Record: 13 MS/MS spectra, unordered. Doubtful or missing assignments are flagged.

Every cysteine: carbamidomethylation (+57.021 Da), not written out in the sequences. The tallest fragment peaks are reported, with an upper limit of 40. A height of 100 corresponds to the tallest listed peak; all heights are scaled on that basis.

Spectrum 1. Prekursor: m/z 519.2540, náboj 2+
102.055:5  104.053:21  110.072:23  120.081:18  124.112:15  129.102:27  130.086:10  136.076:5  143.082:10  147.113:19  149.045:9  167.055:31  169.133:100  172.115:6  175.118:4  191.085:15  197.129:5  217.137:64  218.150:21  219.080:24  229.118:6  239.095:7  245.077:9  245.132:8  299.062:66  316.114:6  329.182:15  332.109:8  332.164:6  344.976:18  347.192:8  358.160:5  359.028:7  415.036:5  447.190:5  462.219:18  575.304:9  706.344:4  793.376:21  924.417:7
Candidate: IMSMIDEAK
Conf.: 99%
Marked peaks: 147.113: y1, 218.150: y2, 347.192: y3, 462.219: y4, 575.304: y5, 706.344: y6, 793.376: y7, 924.417: y8, 245.132: b2, 332.164: b3, 129.102: y1-H2O, 130.086: y1-NH3, 329.182: y3-H2O, 217.137: a2, 316.114: internal-DEA, 358.160: internal-IDE, 447.190: internal-SMID, 102.055: immonium E, 104.053: immonium M

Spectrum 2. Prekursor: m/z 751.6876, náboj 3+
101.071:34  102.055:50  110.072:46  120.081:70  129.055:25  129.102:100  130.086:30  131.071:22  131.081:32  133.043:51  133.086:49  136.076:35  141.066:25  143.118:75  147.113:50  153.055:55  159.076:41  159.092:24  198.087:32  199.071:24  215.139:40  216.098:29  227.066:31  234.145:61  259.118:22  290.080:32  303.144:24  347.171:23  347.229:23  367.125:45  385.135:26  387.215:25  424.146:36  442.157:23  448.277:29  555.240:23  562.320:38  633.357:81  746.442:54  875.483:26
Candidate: EDGTGIELTGTGSCEIANTLSK
Conf.: 90%
Marked peaks: 147.113: y1, 234.145: y2, 347.229: y3, 448.277: y4, 562.320: y5, 633.357: y6, 746.442: y7, 875.483: y8, 129.102: y1-H2O, 130.086: y1-NH3, 227.066: b2-H2O, 385.135: b4-H2O, 442.157: b5-H2O, 555.240: b6-H2O, 102.055: a1, 198.087: internal-GTG-H2O, 216.098: internal-GTG, 133.043: immonium C(cam)

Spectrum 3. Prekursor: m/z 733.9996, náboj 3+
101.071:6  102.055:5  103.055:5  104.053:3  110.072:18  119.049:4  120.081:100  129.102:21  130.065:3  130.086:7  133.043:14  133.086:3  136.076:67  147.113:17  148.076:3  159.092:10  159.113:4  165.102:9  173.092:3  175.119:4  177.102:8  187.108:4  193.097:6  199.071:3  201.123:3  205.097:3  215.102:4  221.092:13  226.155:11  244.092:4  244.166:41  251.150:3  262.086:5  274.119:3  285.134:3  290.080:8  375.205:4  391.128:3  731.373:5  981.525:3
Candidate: YGFCETADQFHILNEMPK
Conf.: 90%
Marked peaks: 147.113: y1, 244.166: y2, 375.205: y3, 731.373: y6, 981.525: y8, 221.092: b2, 129.102: y1-H2O, 130.086: y1-NH3, 226.155: y2-H2O, 193.097: a2, 173.092: internal-TA, 177.102: internal-GF-CO, 205.097: internal-GF, 244.092: internal-DQ, 251.150: internal-HI, 262.086: internal-CE-CO, 285.134: internal-FH, 290.080: internal-CE, 391.128: internal-CET, 101.071: immonium Q, 102.055: immonium E, 104.053: immonium M, 110.072: immonium H, 120.081: immonium F, 133.043: immonium C(cam), 136.076: immonium Y

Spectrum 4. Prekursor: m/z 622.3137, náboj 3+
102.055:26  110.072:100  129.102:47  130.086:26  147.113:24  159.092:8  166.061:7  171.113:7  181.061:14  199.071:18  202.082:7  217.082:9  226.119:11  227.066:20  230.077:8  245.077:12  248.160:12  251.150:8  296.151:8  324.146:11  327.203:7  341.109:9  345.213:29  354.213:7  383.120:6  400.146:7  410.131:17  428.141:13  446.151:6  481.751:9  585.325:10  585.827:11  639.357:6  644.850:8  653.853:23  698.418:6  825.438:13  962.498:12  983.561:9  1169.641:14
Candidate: EDNSIHWERPQKPTK
Conf.: 99%
Marked peaks: 147.113: y1, 248.160: y2, 345.213: y3, 698.418: y6, 983.561: y8, 1169.641: y9, 585.325: y9^2, 653.853: y10^2, 245.077: b2, 446.151: b4, 129.102: y1-H2O, 130.086: y1-NH3, 327.203: y3-H2O, 644.850: y10-H2O^2, 227.066: b2-H2O, 341.109: b3-H2O, 428.141: b4-H2O, 102.055: a1, 217.082: a2, 202.082: internal-NS, 226.119: internal-PQ, 230.077: internal-DN, 251.150: internal-IH, 296.151: internal-HW-CO, 324.146: internal-HW, 354.213: internal-PQK, 110.072: immonium H, 159.092: immonium W, 585.827: y9^2 iso1

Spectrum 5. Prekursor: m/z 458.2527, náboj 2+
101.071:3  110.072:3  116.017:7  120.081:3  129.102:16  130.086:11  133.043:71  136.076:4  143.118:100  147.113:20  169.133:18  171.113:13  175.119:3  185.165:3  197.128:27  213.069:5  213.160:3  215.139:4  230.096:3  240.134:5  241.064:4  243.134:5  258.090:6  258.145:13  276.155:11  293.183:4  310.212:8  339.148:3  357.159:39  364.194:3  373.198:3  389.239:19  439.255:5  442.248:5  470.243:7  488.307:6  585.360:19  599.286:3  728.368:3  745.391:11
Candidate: GICPVIEK
Conf.: 99%
Marked peaks: 147.113: y1, 276.155: y2, 389.239: y3, 488.307: y4, 585.360: y5, 293.183: y5^2, 745.391: y6, 373.198: y6^2, 171.113: b2, 129.102: y1-H2O, 130.086: y1-NH3, 258.145: y2-H2O, 728.368: y6-NH3, 364.194: y6-H2O^2, 143.118: a2, 169.133: internal-PV-CO, 185.165: internal-VI-CO, 197.128: internal-PV, 213.160: internal-VI, 215.139: internal-IE-CO, 230.096: internal-CP-CO, 243.134: internal-IE, 258.090: internal-CP, 310.212: internal-PVI, 357.159: internal-CPV, 439.255: internal-PVIE, 470.243: internal-ICPV, 133.043: immonium C(cam)

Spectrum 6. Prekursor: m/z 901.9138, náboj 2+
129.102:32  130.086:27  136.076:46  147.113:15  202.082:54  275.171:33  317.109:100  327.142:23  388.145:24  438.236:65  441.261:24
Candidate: SNDAYDLNSANSIYGAK
Conf.: 90%
Marked peaks: 147.113: y1, 275.171: y3, 438.236: y4, 202.082: b2, 317.109: b3, 388.145: b4, 129.102: y1-H2O, 130.086: y1-NH3, 136.076: immonium Y

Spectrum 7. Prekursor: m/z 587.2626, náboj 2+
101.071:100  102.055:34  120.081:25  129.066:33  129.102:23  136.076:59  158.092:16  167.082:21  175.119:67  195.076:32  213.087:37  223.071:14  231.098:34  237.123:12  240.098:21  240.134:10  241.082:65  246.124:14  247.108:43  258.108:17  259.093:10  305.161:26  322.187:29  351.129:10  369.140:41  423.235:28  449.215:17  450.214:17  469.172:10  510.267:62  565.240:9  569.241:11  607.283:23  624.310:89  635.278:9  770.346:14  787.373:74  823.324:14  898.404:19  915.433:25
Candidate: EEQYNSTFR
Conf.: 99%
Marked peaks: 175.119: y1, 322.187: y2, 423.235: y3, 510.267: y4, 624.310: y5, 787.373: y6, 915.433: y7, 259.093: b2, 158.092: y1-NH3, 305.161: y2-NH3, 607.283: y5-NH3, 770.346: y6-NH3, 898.404: y7-NH3, 449.215: y7-H2O^2, 241.082: b2-H2O, 369.140: b3-H2O, 102.055: a1, 231.098: a2, 240.098: internal-EQ-H2O, 258.108: internal-EQ, 101.071: immonium Q, 120.081: immonium F, 136.076: immonium Y

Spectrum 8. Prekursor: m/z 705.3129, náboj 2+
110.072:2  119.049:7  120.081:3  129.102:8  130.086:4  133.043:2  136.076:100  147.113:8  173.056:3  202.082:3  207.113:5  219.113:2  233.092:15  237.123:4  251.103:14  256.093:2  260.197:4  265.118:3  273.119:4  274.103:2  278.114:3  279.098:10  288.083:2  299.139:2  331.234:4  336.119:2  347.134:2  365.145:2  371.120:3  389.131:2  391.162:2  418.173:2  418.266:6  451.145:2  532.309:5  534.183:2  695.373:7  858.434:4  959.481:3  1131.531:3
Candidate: YDGDTYYNSALK
Conf.: 99%
Marked peaks: 147.113: y1, 260.197: y2, 331.234: y3, 418.266: y4, 532.309: y5, 695.373: y6, 858.434: y7, 959.481: y8, 1131.531: y10, 279.098: b2, 336.119: b3, 451.145: b4, 129.102: y1-H2O, 130.086: y1-NH3, 534.183: b5-H2O, 251.103: a2, 173.056: internal-DG, 202.082: internal-NS, 237.123: internal-TY-CO, 256.093: internal-GDT-H2O, 265.118: internal-TY, 273.119: internal-NSA, 274.103: internal-GDT, 278.114: internal-YN, 288.083: internal-DGD, 347.134: internal-YNS-H2O, 365.145: internal-YNS, 389.131: internal-DGDT, 136.076: immonium Y

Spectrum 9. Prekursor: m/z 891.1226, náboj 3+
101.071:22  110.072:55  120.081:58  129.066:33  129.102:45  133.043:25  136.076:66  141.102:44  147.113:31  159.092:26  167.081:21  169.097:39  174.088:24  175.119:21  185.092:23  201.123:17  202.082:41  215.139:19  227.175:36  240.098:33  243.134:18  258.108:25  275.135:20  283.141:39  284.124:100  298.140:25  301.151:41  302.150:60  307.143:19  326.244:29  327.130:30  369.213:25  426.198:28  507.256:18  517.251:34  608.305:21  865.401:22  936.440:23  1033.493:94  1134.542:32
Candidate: NSVSTALEHTLSALLTPAEQTSSWK
Conf.: 90%
Marked peaks: 147.113: y1, 507.256: y4, 608.305: y5, 865.401: y7, 936.440: y8, 1033.493: y9, 517.251: y9^2, 1134.542: y10, 202.082: b2, 301.151: b3, 129.102: y1-H2O, 283.141: b3-H2O, 284.124: b3-NH3, 174.088: a2, 141.102: internal-PA-CO, 169.097: internal-PA, 201.123: internal-LS, 215.139: internal-TL, 227.175: internal-LL, 240.098: internal-EQ-H2O, 243.134: internal-LE, 258.108: internal-EQ, 298.140: internal-PAE, 426.198: internal-PAEQ, 101.071: immonium Q, 110.072: immonium H, 159.092: immonium W

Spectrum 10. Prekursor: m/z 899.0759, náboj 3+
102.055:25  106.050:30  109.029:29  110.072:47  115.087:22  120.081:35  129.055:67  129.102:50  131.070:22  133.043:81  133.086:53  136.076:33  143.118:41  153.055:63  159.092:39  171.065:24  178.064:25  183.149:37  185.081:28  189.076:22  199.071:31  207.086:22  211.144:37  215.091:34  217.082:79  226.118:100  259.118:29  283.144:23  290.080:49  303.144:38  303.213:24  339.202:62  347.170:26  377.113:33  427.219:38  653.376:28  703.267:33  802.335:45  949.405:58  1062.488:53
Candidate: YETHGDVFIKPQLWPLTDCCES
Conf.: 60%
Marked peaks: 106.050: y1, 703.267: b6, 802.335: b7, 949.405: b8, 1062.488: b9, 217.082: y2-H2O, 377.113: y3-H2O, 339.202: internal-PQL, 427.219: internal-PLTD, 102.055: immonium E, 110.072: immonium H, 120.081: immonium F, 133.043: immonium C(cam), 136.076: immonium Y, 159.092: immonium W

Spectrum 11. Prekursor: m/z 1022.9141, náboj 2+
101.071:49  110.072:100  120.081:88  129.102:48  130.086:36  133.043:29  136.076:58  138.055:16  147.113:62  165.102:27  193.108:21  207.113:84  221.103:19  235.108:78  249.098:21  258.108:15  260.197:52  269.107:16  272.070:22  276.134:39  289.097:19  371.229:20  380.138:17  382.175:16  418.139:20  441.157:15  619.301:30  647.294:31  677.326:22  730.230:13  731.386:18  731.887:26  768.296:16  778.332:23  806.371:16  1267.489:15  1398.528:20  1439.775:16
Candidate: AYFQHMECGDECQELK
Conf.: 99%
Marked peaks: 147.113: y1, 260.197: y2, 677.326: y5, 806.371: y6, 1267.489: y10, 1398.528: y11, 768.296: y12^2, 235.108: b2, 382.175: b3, 647.294: b5, 778.332: b6, 129.102: y1-H2O, 130.086: y1-NH3, 371.229: y3-H2O, 207.113: a2, 619.301: a5, 258.108: internal-QE, 269.107: internal-HM, 276.134: internal-FQ, 289.097: internal-CQ, 418.139: internal-ECQ, 101.071: immonium Q, 110.072: immonium H, 120.081: immonium F, 133.043: immonium C(cam), 136.076: immonium Y

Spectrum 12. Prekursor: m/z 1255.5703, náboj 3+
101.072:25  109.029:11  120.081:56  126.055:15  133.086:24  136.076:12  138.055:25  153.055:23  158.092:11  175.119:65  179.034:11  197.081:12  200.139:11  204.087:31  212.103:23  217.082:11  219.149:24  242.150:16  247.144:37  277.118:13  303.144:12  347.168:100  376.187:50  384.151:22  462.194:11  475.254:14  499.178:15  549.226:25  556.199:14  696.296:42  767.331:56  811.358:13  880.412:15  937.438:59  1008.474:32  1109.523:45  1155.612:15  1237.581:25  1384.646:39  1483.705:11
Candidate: VFEVMNSYNLGCGPGGGDDALQVFQTAGLAFSDGDR
Conf.: 90%
Marked peaks: 175.119: y1, 347.168: y3, 462.194: y4, 549.226: y5, 696.296: y6, 767.331: y7, 880.412: y8, 937.438: y9, 1008.474: y10, 1109.523: y11, 1237.581: y12, 1384.646: y13, 1483.705: y14, 247.144: b2, 376.187: b3, 475.254: b4, 158.092: y1-NH3, 219.149: a2, 212.103: internal-GPG, 242.150: internal-LQ, 277.118: internal-FE, 384.151: internal-PGGGD, 499.178: internal-PGGGDD, 101.072: immonium Q, 120.081: immonium F, 136.076: immonium Y

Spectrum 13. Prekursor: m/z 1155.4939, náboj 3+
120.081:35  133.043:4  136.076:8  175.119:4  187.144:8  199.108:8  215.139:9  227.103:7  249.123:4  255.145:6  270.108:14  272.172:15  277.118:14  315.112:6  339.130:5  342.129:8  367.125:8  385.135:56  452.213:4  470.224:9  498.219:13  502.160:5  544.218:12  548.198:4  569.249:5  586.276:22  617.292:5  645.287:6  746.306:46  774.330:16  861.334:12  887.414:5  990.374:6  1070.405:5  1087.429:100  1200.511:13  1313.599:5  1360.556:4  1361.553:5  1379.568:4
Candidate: TIAGFSDSCEFYPGDDLFELLPEDCPGCPR
Conf.: 90%
Marked peaks: 175.119: y1, 272.172: y2, 586.276: y5, 746.306: y6, 861.334: y7, 990.374: y8, 1087.429: y9, 544.218: y9^2, 1200.511: y10, 1313.599: y11, 215.139: b2, 255.145: y2-NH3, 569.249: y5-NH3, 1070.405: y9-NH3, 1360.556: b12-H2O, 187.144: a2, 199.108: internal-PE-CO, 227.103: internal-PE, 249.123: internal-EF-CO, 270.108: internal-PGD, 277.118: internal-EF, 315.112: internal-CPG, 342.129: internal-PED, 385.135: internal-PGDD, 498.219: internal-PGDDL, 502.160: internal-PEDC, 645.287: internal-PGDDLF, 120.081: immonium F, 133.043: immonium C(cam), 136.076: immonium Y, 1361.553: b12-H2O iso1

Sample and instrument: This one is from Rattus norvegicus. The protein sample was treated with trypsin for digestion.